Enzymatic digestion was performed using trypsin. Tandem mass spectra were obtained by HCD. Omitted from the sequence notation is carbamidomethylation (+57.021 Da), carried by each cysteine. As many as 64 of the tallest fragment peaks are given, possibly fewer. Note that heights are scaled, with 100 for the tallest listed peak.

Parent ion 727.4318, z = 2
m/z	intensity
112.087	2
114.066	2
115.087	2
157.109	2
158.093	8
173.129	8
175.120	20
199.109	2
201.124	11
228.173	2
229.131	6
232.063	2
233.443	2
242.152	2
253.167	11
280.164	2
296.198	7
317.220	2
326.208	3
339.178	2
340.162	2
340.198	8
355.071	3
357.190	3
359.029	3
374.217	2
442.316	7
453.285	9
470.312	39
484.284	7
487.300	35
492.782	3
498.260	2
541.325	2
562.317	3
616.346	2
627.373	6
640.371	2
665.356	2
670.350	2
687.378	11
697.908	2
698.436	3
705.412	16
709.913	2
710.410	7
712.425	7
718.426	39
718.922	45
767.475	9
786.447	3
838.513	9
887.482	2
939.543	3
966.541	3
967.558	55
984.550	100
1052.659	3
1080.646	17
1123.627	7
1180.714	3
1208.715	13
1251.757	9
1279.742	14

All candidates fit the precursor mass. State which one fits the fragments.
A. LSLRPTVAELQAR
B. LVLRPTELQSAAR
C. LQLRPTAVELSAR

LSLRPTVAELQAR, listed as A.

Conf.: very high
Annotated peaks: 112.09: R-NH3 immonium | 157.11: y1-H2O+ | 158.09: y1-NH3+ | 173.13: a2+ | 175.12: y1+ | 199.11: PT internal | 201.12: b2+ | 229.13: y2-NH3+ | 242.15: LQ internal | 296.20: b3-H2O+ | 357.19: y3-NH3+ | 374.22: y3+ | 442.32: a4+ | 453.29: b4-NH3+ | 470.31: b4+ | 484.28: b9++ | 487.30: y4+ | 492.78: y9++ | 498.26: PTVAE internal | 562.32: y10-NH3++ | 616.35: y5+ | 627.37: y11++ | 640.37: b12++ | 670.35: y6-NH3+ | 687.38: y6+ | 718.43: precursor-H2O++ | 718.92: precursor-NH3++ | 767.48: b7+ | 786.45: y7+ | 838.51: b8+ | 887.48: y8+ | 966.54: y9-H2O+ | 967.56: b9+ | 984.55: y9+ | 1080.65: b10+ | 1123.63: y10-NH3+ | 1180.71: a11+ | 1208.72: b11+ | 1279.74: b12+